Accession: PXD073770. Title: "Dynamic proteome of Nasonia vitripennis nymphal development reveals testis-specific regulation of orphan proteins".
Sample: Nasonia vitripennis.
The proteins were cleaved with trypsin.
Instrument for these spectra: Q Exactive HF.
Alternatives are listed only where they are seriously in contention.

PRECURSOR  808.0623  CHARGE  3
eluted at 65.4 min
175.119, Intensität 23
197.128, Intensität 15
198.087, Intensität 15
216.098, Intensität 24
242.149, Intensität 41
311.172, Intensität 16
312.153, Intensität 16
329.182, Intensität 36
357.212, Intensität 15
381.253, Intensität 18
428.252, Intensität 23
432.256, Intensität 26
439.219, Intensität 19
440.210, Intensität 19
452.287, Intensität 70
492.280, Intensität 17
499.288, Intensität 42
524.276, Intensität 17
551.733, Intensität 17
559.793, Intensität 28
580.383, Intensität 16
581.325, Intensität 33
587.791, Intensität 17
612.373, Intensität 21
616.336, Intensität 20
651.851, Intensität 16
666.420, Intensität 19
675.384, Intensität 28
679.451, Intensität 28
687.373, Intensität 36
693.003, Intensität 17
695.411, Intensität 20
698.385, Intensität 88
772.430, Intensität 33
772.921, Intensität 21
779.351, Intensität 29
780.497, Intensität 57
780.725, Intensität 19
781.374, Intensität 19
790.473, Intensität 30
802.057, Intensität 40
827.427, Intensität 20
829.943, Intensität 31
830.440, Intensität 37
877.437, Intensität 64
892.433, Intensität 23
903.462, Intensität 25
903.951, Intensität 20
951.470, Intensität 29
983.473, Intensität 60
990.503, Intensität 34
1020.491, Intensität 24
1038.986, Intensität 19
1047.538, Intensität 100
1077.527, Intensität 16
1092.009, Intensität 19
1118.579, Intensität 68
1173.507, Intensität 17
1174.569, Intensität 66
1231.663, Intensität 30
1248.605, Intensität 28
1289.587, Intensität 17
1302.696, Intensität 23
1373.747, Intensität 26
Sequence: QSLQC(+57.02)M(+15.99)DGIAALAGISDKDVASR
Certainty: high
Other candidates: n/a
Modified residues: carbamidomethylation on C5 and oxidation on M6
Calculated mass: 2421.1628 Da
Error: +0.9 ppm
Explained intensity: 52%
Organism: Nasonia vitripennis
Precursor neutral mass: 2421.165 Da
Stretches of unproven order: Q1-S2, G8-I9, G14-I15, S16-D17, K18-D19, V20-S22
Peak identities: y1 = 175.119; y4 = 432.256; y6 = 675.384; y8 = 877.437; y8++ = 439.219; y10 = 1047.538; y10++ = 524.276; y11 = 1118.579; y11++ = 559.793; y12 = 1231.663; y12++ = 616.336; y13 = 1302.696; y13++ = 651.851; y14 = 1373.747; y14++ = 687.373; y16++ = 772.430; y17++ = 829.943; y18++ = 903.462; y19++ = 983.473; b2 = 216.098; b3 = 329.182; y19-CH4SO++ = 951.470; y20-NH3++ = 1038.986; b2-H2O = 198.087; b3-H2O = 311.172; b3-NH3 = 312.153; b4-NH3 = 440.210; b11-H2O = 1173.507; p-H2O+++ = 802.057; int. LQ = 242.149; y17++ 13C = 830.440